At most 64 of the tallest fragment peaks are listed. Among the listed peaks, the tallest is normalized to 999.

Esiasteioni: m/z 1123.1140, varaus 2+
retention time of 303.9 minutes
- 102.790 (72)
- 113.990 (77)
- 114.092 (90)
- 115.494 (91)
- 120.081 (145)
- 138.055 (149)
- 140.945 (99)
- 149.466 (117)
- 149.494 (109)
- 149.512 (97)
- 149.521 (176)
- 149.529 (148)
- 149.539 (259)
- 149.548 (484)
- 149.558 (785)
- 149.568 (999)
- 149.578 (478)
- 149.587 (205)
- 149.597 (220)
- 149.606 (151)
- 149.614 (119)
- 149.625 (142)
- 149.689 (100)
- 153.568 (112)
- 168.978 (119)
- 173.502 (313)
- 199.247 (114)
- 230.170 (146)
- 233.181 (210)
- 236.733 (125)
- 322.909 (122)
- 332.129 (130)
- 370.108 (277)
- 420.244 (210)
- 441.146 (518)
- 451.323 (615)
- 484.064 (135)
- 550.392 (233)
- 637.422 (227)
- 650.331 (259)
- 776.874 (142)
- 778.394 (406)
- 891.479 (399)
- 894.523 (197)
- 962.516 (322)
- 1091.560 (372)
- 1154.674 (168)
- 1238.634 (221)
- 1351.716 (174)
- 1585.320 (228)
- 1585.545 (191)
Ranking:
1. (+304.21)-DTEQIAEFLEQSVK(+304.21) [99%]
PTMs: a TMTpro tag on the N-terminus and a TMTpro tag on K14 | Molecular formula: C87[13C]14H163N19[15N]4O33 | Calculated monoisotopic mass: 2244.2135 Da | Mass error: -0.0 ppm | Share of listed intensity explained: 33% | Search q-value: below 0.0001 | Observed mass: 2244.213 Da
Peak annotations: 451.323 [y1] | 550.392 [y2] | 637.422 [y3] | 894.523 [y5] | 1154.674 [y7] | 420.244 [b1] | 650.331 [b3] | 778.394 [b4] | 891.479 [b5] | 962.516 [b6] | 1091.560 [b7] | 1238.634 [b8] | 1351.716 [b9] | 120.081 [Imm-F]

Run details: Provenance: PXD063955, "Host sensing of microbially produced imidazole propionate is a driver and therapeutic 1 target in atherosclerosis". The biological source of the sample is Mus musculus. Proteolysis was carried out with trypsin. Instrument = Orbitrap Fusion; fragmentation = HCD.